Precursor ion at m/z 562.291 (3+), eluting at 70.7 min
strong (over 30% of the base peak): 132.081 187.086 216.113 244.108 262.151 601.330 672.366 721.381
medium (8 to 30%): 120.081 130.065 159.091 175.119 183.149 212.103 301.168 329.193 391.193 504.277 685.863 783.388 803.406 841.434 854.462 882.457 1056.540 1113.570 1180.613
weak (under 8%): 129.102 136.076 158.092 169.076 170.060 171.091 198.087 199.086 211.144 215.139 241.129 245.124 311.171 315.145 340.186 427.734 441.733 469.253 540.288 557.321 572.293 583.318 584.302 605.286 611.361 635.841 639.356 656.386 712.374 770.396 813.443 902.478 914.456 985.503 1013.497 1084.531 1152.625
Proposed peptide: GWATRPNVMAPLESR
Estimated confidence: 0.99
PTMs: none | Monoisotopic mass: 1683.8515 Da | Share of listed intensity explained: 75% | Bond coverage: 11 of 14 | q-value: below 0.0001 | Measured neutral mass: 1683.851 Da
Identified fragments: 158.092: y1-NH3; 159.091: imm W; 175.119: y1; 183.149: PL-CO internal; 211.144: PL internal; 212.103: PN internal; 216.113: a2; 244.108: b2; 245.124: y2-NH3; 262.151: y2; 301.168: y5++; 311.171: PNV internal; 315.145: b3; 329.193: ATR internal; 340.186: PLE internal; 391.193: y3; 441.733: b8++; 469.253: TRPN internal; 504.277: y4; 572.293: b5; 583.318: y5-H2O; 584.302: y5-NH3; 601.330: y5; 672.366: y6; 685.863: y12++; 721.381: y13++; 783.388: b7; 803.406: y7; 854.462: a8; 882.457: b8; 902.478: y8; 985.503: a9; 1013.497: b9; 1056.540: a10; 1084.531: b10; 1113.570: y10

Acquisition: The sample comes from Dicentrarchus labrax. Recorded for this sample: material: liver; time: 85 days of feeding. Enzyme: trypsin. The instrument was Q Exactive.